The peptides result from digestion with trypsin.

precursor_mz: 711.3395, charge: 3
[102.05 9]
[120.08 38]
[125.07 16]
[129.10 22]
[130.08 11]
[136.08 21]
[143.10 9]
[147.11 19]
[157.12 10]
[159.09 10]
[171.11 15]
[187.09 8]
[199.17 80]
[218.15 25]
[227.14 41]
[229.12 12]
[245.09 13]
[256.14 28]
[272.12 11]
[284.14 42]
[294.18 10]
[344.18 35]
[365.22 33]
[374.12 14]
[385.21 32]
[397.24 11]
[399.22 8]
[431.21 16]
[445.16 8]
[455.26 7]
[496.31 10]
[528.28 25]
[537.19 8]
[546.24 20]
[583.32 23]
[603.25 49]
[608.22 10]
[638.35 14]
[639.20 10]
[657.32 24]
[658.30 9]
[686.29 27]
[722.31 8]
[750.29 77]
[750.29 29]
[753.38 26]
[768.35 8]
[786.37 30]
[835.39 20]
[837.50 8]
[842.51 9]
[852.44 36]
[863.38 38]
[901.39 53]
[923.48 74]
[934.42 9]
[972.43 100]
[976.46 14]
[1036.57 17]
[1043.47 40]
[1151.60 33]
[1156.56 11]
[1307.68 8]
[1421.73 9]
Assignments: 147.11 y1 +K, 218.15 y2 +A, 365.22 y3 +F, 528.28 y4 +Y, 657.32 y5 +E, 786.37 y6 +E, 901.39 y7 +D, 972.43 y8 +A, 1043.47 y9 +A, 1156.56 y10 +L, 976.46 b8, 129.10 y1-18, 768.35 y6-18, 374.12 internal DEE, 431.21 internal PWF, 445.16 internal ADEE, 537.19 internal DEEY, 546.24 internal PWFD, 603.25 internal PWFDG, 750.29 internal PWFDGM(ox), 102.05 E immonium, 120.08 F immonium, 136.08 Y immonium
Proposed peptide: LLPWFDGM(ox)LAADEEYFAK
ID confidence: 0.99
PTMs: oxidation on M8 | Chemical formula: C101H142N20O29S | Calculated mass: 2130.9972 Da | Precursor error: -0.3 ppm | Explained intensity: 44% | Bond coverage: 10 of 17 | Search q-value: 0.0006 | Residues whose order the peaks leave open: L1-M8
Likely co-fragmented peptide: LGVDIAVDSTGVFK [z=2] - 171.11 b2, 294.18 y2, 385.21 b4, 638.35 y6, 753.38 y7, 852.44 y8, 923.48 y9, 1036.57 y10, 1151.60 y11, 1307.68 y13